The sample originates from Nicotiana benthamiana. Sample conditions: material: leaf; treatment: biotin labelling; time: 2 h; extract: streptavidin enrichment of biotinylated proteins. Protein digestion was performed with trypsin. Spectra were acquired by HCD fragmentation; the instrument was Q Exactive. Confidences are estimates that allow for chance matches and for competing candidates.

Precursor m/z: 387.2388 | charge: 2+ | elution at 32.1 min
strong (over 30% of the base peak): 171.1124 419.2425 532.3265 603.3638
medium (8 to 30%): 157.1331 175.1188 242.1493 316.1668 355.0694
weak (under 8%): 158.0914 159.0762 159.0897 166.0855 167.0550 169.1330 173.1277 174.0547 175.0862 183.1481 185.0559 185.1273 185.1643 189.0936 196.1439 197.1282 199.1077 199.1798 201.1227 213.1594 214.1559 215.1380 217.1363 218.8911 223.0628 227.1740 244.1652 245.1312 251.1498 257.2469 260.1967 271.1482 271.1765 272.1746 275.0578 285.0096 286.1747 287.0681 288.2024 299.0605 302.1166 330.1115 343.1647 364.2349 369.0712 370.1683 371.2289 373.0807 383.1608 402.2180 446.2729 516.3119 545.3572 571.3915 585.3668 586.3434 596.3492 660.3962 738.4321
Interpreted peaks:
175.1188  y1
288.2024  y2
419.2425  y3
532.3265  y4
603.3638  y5
171.1124  b2
242.1493  b3
158.0914  y1-NH3
271.1765  y2-NH3
402.2180  y3-NH3
214.1559  a3
157.1331  internal LA-CO
185.1273  internal LA
217.1363  internal LM-CO
245.1312  internal LM
316.1668  internal ALM
Candidate: GLALMLR, secure
Modifications: none
Monoisotopic mass: 772.4629 Da
Intensity explained: 65%
Order not fixed by the main ion series: G1-L2